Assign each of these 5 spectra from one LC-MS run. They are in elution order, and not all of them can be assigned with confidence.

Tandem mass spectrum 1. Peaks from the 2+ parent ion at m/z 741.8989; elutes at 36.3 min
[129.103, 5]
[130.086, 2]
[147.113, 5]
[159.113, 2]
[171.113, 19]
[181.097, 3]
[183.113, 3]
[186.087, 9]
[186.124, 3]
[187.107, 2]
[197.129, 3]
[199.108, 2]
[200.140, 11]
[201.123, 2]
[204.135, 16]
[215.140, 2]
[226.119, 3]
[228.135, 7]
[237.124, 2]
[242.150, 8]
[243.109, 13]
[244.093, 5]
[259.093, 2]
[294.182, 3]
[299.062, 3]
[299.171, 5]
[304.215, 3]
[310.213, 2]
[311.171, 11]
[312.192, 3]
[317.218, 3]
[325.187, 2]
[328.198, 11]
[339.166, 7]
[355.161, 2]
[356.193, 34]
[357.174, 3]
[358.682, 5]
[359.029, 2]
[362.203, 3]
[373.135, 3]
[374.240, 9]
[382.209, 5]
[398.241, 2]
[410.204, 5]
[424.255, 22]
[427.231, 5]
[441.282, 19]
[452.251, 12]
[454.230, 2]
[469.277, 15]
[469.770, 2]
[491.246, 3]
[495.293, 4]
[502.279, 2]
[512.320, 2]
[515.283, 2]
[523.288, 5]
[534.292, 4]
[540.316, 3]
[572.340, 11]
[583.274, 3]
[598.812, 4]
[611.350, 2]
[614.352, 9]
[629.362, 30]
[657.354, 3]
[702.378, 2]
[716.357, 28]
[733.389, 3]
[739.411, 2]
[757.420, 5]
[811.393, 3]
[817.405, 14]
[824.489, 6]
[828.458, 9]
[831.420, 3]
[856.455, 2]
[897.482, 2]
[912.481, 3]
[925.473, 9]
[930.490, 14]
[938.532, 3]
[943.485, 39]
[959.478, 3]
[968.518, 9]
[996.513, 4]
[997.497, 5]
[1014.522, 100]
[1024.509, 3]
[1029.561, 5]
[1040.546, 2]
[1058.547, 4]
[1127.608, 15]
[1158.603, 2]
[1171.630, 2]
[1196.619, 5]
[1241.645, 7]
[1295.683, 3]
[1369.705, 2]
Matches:
  LGANIAS[Formyl]AQGPTGLGK	90%
Mods: formylation on S7; Explained intensity: 64%; Protein's organism: Synechocystis sp.; Neutral mass: 1481.783 Da
What each peak is: 1014.52 [y(11)], 943.49 [y(10)], 356.19 [b(4)], 629.36 [y(7)], 441.28 [a(5)], 171.11 [b(2)], 204.14 [y(2)], 469.28 [b(5)], 1127.61 [y(12)], 243.11 [internal GAN], 452.25 [b(5)-NH3], 572.34 [y(6)], 328.20 [a(4)], 200.14 [internal NI-CO], 828.46 [y(9)], 186.09 [internal AN], 374.24 [y(4)], 925.47 [y(10)-H2O], 242.15 [b(3)], 228.14 [internal NI], 339.17 [b(4)-NH3], 1241.65 [y(13)], 299.17 [internal ANI], 757.42 [y(8)], 129.10 [y(1)-H2O], 147.11 [y(1)], 997.50 [y(11)-NH3], 523.29 [b(6)-NH3], 996.51 [y(11)-H2O], 186.12 [y(2)-H2O], 540.32 [b(6)], 181.10 [internal PT-H2O], 317.22 [y(3)], 733.39 [precursor-NH3^2+], 1369.71 [y(15)], 187.11 [y(2)-NH3], 130.09 [y(1)-NH3], 512.32 [a(6)], 199.11 [internal PT], 739.41 [y(8)-H2O], 611.35 [y(7)-H2O]

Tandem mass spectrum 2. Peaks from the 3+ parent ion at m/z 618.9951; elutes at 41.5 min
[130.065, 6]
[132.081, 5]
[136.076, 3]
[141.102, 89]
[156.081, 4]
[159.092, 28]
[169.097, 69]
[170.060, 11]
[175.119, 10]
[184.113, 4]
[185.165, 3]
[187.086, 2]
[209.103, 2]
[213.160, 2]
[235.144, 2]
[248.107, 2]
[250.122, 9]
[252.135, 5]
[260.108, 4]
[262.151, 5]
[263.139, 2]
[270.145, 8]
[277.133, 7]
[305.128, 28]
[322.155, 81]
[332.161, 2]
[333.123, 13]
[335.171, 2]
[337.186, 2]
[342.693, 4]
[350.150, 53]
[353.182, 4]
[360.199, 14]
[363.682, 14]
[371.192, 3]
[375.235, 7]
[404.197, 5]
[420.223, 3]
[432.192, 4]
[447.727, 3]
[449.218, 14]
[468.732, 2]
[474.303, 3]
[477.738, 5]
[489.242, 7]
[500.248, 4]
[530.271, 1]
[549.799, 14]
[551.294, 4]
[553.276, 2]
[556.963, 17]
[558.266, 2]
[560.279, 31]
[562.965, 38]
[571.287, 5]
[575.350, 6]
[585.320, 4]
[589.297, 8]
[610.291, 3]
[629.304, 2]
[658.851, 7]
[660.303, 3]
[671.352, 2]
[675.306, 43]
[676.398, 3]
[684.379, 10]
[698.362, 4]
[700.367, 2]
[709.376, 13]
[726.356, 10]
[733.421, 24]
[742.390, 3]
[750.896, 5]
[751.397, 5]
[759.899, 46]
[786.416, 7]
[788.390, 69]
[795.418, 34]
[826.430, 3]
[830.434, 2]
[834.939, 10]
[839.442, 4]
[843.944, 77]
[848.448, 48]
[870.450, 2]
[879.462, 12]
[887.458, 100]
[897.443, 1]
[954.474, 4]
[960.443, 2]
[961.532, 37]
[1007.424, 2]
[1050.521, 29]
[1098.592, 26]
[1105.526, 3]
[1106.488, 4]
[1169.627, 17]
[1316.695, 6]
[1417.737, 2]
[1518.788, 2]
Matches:
  PAPATTFAHLDGTTVLSR	99%
Mods: none; Explained intensity: 49%; Protein's organism: Synechocystis sp.; Neutral mass: 1853.963 Da; Peptide ends: one end was not made by the enzyme
What each peak is: 141.10 [a(2)], 843.94 [y(16)^2+], 169.10 [b(2)], 848.45 [y(8)], 759.90 [y(14)^2+], 562.97 [y(16)^3+], 961.53 [y(9)], 795.42 [y(15)^2+], 1098.59 [y(10)], 733.42 [y(7)], 1169.63 [y(11)], 549.80 [y(10)^2+], 709.38 [y(13)^2+], 879.46 [y(17)^2+], 175.12 [y(1)], 834.94 [y(16)-H2O^2+], 270.15 [internal PAT], 589.30 [internal PATTFA], 786.42 [y(15)-H2O^2+], 375.24 [y(3)], 658.85 [y(12)^2+], 1316.70 [y(12)], 575.35 [y(5)], 262.15 [y(2)], 751.40 [y(14)-H2O^2+ 13C], 750.90 [y(14)-H2O^2+], 252.14 [internal PAT-H2O], 585.32 [y(11)^2+], 474.30 [y(4)], 447.73 [b(9)^2+], 371.19 [internal PATT], 420.22 [b(5)-H2O], 185.17 [internal VL-CO], 676.40 [y(6)], 337.19 [b(4)], 870.45 [y(17)-H2O^2+], 213.16 [internal VL], 1417.74 [y(13)], 1518.79 [y(14)], 830.43 [y(8)-H2O], 209.10 [internal AH], 700.37 [y(13)-H2O^2+]

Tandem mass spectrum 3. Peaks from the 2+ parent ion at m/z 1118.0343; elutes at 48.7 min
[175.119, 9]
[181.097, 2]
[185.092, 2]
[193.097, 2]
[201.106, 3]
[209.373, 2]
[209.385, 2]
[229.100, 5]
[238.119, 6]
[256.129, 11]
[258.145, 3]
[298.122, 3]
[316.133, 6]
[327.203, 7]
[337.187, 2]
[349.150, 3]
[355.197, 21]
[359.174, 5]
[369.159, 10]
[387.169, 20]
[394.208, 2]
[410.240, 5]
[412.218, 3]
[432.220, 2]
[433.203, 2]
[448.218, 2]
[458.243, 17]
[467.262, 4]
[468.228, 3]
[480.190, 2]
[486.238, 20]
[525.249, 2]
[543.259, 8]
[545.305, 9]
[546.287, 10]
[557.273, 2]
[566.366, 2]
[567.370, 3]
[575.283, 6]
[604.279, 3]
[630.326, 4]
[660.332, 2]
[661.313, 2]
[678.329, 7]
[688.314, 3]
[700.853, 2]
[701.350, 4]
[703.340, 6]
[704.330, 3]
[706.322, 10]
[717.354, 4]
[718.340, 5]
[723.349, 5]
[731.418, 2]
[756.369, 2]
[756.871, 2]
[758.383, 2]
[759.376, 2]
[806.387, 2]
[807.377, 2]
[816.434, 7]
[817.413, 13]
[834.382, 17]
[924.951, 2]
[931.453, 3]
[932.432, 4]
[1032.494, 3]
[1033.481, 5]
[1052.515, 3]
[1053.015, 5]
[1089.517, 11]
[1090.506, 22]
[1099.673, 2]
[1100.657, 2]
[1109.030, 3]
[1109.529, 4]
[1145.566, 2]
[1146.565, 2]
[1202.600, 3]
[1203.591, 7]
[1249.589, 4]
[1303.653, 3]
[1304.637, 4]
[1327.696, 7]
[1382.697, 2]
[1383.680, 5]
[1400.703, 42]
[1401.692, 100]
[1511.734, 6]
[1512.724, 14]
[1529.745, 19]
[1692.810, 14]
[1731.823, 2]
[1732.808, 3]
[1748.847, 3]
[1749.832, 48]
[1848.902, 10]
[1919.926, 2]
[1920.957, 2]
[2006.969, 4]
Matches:
  MPSAVGYQPTLGTDVGDLQ[Deamidated]ER	80%
Neutral mass: 2234.054 Da
What each peak is: 1401.69 [y(13)], 1749.83 [y(16)], 1090.51 [y(10)], 355.20 [internal PSAV], 486.24 [b(5)], 387.17 [b(4)], 1529.75 [y(14)], 834.38 [b(8)], 458.24 [a(5)], 1512.72 [y(14)-NH3], 1692.81 [y(15)], 817.41 [y(7)], 256.13 [internal PSA], 546.29 [y(4)], 706.32 [b(7)], 369.16 [b(4)-H2O], 1848.90 [y(17)], 175.12 [y(1)], 543.26 [b(6)], 1203.59 [y(11)], 678.33 [a(7)], 575.28 [internal PSAVGY], 316.13 [b(3)], 1511.73 [y(14)-H2O], 238.12 [internal PSA-H2O], 359.17 [a(4)], 1383.68 [y(13)-H2O], 718.34 [y(6)], 1053.02 [y(20)^2+ 13C], 229.10 [b(2)], 1033.48 [y(9)], 1304.64 [y(12)], 2006.97 [y(19)], 1109.53 [precursor-NH3^2+], 701.35 [y(13)^2+], 932.43 [y(8)], 688.31 [b(7)-H2O], 412.22 [internal PSAVG], 1202.60 [b(12)], 1052.52 [y(20)^2+], 201.11 [a(2)], 349.15 [internal GYQ], 1732.81 [y(16)-NH3], 1032.49 [b(10)], 298.12 [b(3)-H2O], 468.23 [b(5)-H2O], 1109.03 [precursor-H2O^2+], 258.15 [internal SAV], 1303.65 [b(13)], 1731.82 [y(16)-H2O], 1146.57 [b(11) 13C], 756.87 [y(14)-NH3^2+], 1145.57 [b(11)], 1919.93 [y(18)], 756.37 [y(14)-H2O^2+], 661.31 [y(5)], 448.22 [internal VGYQ], 185.09 [internal PS], 433.20 [y(3)], 806.39 [a(8)], 525.25 [b(6)-H2O], 924.95 [y(17)^2+]

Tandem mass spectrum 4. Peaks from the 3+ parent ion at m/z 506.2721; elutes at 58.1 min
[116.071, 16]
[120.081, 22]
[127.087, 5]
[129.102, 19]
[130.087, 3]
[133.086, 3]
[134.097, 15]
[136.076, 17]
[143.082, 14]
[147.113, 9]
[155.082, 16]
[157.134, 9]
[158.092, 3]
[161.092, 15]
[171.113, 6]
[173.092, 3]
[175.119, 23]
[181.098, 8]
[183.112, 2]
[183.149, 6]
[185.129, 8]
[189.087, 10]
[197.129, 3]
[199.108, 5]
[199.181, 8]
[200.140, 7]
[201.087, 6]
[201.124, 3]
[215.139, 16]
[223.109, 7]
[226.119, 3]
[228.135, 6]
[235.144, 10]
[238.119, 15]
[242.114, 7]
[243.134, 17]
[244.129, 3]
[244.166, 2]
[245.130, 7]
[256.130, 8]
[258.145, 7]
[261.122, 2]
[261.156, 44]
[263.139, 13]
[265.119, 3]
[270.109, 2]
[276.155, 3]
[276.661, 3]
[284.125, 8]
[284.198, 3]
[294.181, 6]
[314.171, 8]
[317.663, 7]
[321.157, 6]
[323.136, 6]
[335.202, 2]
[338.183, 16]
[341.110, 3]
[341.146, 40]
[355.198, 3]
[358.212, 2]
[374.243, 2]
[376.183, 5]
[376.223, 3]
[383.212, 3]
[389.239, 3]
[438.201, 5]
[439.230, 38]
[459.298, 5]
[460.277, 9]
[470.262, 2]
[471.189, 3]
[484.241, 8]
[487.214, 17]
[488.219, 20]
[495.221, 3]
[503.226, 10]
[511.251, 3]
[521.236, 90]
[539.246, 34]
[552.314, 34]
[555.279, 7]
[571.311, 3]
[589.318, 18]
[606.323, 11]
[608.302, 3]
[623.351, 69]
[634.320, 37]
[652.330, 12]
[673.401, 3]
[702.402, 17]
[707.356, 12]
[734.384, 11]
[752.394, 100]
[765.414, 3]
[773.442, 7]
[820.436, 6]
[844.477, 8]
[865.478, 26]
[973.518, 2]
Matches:
  [Delta:H(2)C(2)]-AGEGPTLIEALTYR	90%
Mods: an acetaldehyde adduct on the N-terminus; Explained intensity: 59%; Protein's organism: Synechocystis sp.; Neutral mass: 1515.794 Da
What each peak is: 752.39 [y(6)], 521.24 [b(6)-H2O], 623.35 [y(5)], 341.15 [b(4)], 439.23 [y(3)], 634.32 [b(7)-H2O], 552.31 [y(4)], 539.25 [b(6)], 865.48 [y(7)], 175.12 [y(1)], 243.13 [internal IE], 136.08 [Y immonium], 338.18 [y(2)], 155.08 [b(2)], 215.14 [internal TL], 652.33 [b(7)], 606.32 [y(5)-NH3], 734.38 [y(6)-H2O], 157.13 [internal AL-CO], 284.13 [b(3)], 181.10 [internal PT-H2O], 256.13 [a(3)], 185.13 [internal AL], 314.17 [internal IEA], 323.14 [b(4)-H2O], 171.11 [internal PT-CO], 321.16 [y(2)-NH3], 201.09 [internal EA], 438.20 [b(5)], 127.09 [a(2)], 199.11 [internal PT], 197.13 [internal TL-H2O], 276.66 [y(4)^2+], 173.09 [internal EA-CO], 511.25 [a(6)], 265.12 [internal TY], 765.41 [b(8)], 158.09 [y(1)-NH3]

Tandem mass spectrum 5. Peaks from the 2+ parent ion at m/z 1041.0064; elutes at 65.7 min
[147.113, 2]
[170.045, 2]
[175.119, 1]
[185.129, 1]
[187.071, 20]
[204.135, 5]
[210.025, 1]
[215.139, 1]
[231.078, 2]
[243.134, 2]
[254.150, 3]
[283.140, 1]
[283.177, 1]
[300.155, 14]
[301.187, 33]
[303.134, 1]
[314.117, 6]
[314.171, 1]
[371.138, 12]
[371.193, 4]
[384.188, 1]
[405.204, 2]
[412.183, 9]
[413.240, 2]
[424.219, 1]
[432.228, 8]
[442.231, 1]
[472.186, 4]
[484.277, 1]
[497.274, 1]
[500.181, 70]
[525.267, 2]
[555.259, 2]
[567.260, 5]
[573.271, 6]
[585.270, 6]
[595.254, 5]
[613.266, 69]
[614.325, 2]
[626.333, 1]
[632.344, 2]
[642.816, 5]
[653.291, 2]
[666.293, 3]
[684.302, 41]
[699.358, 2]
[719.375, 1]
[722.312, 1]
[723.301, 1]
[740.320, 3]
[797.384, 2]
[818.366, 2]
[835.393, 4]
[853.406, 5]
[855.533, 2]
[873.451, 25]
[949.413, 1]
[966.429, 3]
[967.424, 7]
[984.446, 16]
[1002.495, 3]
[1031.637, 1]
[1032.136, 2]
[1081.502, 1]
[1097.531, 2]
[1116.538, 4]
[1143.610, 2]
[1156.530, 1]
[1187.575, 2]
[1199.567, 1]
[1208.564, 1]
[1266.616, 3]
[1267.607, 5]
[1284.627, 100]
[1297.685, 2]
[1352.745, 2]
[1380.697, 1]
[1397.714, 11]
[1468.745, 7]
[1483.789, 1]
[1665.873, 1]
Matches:
  C[Pyro-carbamidomethyl]GLGELALPANEPGSSIMPGK	70%
Neutral mass: 2079.998 Da
What each peak is: 1284.63 [y(13)], 500.18 [b(5)], 613.27 [b(6)], 684.30 [b(7)], 301.19 [y(3)], 873.45 [y(9)], 187.07 [internal GE], 300.16 [internal LGE], 371.14 [b(4)], 1397.71 [y(14)], 412.18 [internal PANE], 432.23 [y(4)], 1468.75 [y(15)], 585.27 [a(6)], 314.12 [b(3)], 573.27 [internal PGSSIM], 1267.61 [y(13)-NH3], 595.25 [b(6)-H2O], 204.14 [y(2)], 642.82 [y(13)^2+], 472.19 [a(5)], 1116.54 [y(11)], 371.19 [internal GELA], 1266.62 [y(13)-H2O], 1002.50 [y(10)], 666.29 [b(7)-H2O], 632.34 [y(6)], 1187.58 [y(12)], 147.11 [y(1)], 699.36 [y(14)^2+], 243.13 [internal EL], 797.38 [b(8)], 413.24 [internal LGEL], 283.14 [internal PAN], 442.23 [internal PGSSI], 719.38 [y(7)], 185.13 [internal LA], 283.18 [y(3)-H2O], 314.17 [internal ELA], 215.14 [internal EL-CO], 1208.56 [b(12)]

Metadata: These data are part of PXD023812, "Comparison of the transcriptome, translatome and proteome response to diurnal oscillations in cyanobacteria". Species sampled: Synechocystis sp. PCC 6803 substr. GT-I. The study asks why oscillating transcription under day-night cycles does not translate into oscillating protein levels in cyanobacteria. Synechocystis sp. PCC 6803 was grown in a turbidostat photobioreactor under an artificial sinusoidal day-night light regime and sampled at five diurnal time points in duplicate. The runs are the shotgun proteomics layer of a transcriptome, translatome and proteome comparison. Conditions of this sample: strain: PCC 6803 substrain GT-I; material: cells; medium: BG-11; setting: turbidostat photobioreactor, artificial day-night light regime, 7% CO2. The protease used was trypsin. Acquisition details: instrument Q Exactive HF, fragmentation HCD.